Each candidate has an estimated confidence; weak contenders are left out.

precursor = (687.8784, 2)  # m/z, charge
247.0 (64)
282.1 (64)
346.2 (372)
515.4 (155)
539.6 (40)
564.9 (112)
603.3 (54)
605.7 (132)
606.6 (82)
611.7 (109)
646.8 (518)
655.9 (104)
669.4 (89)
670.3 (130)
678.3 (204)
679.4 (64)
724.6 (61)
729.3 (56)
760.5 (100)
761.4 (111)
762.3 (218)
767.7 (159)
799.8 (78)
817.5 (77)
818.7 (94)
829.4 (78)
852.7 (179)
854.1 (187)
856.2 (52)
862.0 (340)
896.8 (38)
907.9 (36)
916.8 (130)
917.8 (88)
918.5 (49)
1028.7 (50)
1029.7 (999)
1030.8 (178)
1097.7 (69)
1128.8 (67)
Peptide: M(ox)VVPGLDGAQIPR(+6) (0.55); other (0.45)
Observed mass: 1373.742 Da
Marked peaks: 1029.7: y10, 346.2: b3, 762.3: y7, 1030.8: y10 iso1, 515.4: y10^2, 564.9: y11^2, 1097.7: b11, 1128.8: y11, 247.0: b2, 856.2: b9

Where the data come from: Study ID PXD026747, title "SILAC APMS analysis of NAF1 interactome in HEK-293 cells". The sample was sourced from Homo sapiens. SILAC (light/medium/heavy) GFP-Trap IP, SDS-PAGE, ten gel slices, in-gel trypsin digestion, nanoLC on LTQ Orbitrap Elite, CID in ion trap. Sample details: strain: Flp-In T-REx 293; material: cells; time: 3 h induction. Enzyme used for proteolysis: trypsin. The spectra were recorded on LTQ Orbitrap Elite. Low-resolution MS/MS; allow 0.5 m/z on fragment masses.